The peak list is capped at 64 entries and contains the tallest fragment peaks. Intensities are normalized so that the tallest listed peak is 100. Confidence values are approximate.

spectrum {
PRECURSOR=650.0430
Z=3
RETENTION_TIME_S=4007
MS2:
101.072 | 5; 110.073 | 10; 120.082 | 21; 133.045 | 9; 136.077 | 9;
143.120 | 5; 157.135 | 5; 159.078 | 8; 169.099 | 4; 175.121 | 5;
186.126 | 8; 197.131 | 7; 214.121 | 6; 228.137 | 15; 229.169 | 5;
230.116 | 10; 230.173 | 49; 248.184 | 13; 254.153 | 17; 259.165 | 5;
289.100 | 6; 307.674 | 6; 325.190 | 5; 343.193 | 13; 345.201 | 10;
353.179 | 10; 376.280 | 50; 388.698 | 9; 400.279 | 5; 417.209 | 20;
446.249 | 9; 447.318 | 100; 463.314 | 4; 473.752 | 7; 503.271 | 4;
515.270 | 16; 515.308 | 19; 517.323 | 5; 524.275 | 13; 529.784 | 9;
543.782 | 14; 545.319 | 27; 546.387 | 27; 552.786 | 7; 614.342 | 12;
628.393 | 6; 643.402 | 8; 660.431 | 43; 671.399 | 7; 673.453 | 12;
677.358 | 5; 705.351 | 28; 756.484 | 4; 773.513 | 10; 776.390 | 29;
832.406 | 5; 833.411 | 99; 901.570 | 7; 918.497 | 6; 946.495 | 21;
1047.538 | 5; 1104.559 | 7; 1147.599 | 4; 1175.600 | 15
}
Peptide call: (tmt)-DTVC(cam)AGLTGAINVAK(tmt)
Posterior probability: 99%
Close rivals: none
PTMs: a TMT 6/10/11-plex tag on the N-terminus, carbamidomethylation on C4 and a TMT 6/10/11-plex tag on K15; Monoisotopic mass: 1947.0865 Da; Intensity explained: 66%; Backbone bonds with an ion: 14 of 14; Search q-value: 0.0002; Residues whose order the peaks leave open: none
Annotation:
376.280  y1
447.318  y2
546.387  y3
660.431  y4
773.513  y5
901.570  y7
345.201  b1
446.249  b2
545.319  b3
705.351  b4
776.390  b5
833.411  b6
946.495  b7
1047.538  b8
1104.559  b9
1175.600  b10
643.402  y4-NH3
756.484  y5-NH3
517.323  a3
677.358  a4
918.497  a7
159.078  internal TG
186.126  internal NV-CO
214.121  internal NV
228.137  internal IN
230.116  internal TGA
289.100  internal C(cam)AG
133.045  immonium C(cam)
230.173  cleaved tag

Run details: Skin proteins extracted, FASP trypsin digestion, TMT 10-plex labelling, basic pH reversed-phase stage-tip fractionation into 12 fractions, LC-MS/MS on Q Exactive. Experimental condition: organism: Mus musculus; material: skin; treatment: vehicle (propylene glycol, ethanol, water); time: 1 week; fraction: 4. The digest was prepared with trypsin. Fragmentation: HCD; instrument: Q Exactive.